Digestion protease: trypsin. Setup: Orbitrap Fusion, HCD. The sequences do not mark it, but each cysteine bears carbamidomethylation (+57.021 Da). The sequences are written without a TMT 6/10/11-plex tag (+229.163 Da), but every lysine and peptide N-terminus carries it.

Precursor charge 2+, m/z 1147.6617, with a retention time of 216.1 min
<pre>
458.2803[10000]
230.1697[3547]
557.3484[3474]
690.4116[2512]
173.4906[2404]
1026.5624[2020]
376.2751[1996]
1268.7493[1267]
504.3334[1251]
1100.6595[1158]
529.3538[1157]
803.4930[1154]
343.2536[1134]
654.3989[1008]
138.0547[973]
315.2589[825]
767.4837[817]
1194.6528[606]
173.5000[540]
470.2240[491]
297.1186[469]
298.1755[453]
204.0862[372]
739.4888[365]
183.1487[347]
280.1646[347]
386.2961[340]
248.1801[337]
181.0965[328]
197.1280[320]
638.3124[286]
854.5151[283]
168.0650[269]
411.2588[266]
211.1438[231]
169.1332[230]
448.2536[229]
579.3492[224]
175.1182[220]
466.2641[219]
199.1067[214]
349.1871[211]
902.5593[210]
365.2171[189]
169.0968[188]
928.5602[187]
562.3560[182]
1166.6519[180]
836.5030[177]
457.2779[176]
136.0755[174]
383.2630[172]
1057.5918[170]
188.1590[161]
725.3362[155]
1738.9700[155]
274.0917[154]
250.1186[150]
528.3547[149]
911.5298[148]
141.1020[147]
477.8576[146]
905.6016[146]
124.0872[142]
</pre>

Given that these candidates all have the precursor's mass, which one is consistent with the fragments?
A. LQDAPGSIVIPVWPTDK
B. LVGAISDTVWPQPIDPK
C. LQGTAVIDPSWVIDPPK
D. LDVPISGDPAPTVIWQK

D
Compare the matched b and y ions: 2 for A, 2 for B, 2 for C and 16 for D.

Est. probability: 99%
Peaks accounted for: internal PA-CO at 141.1020, internal PA at 169.0968, internal VP-CO at 169.1332, internal PT-H2O at 181.0965, internal PI-CO at 183.1487, internal VP at 197.1280, internal PT at 199.1067, internal PI at 211.1438, whole tag at 230.1697, internal PIS-H2O at 280.1646, internal PIS at 298.1755, a1+ at 315.2589, b1+ at 343.2536, y1+ at 376.2751, internal PTVI at 411.2588, b2+ at 458.2803, internal PAPTV at 466.2641, internal PISGD at 470.2240, y2+ at 504.3334, a3+ at 529.3538, b3+ at 557.3484, internal PAPTVI at 579.3492, b4+ at 654.3989, y3+ at 690.4116, a5+ at 739.4888, b5+ at 767.4837, y4+ at 803.4930, b6-H2O+ at 836.5030, b6+ at 854.5151, y5+ at 902.5593, b7+ at 911.5298, b8+ at 1026.5624, y7+ at 1100.6595, a10+ at 1166.6519, b10+ at 1194.6528, y9+ at 1268.7493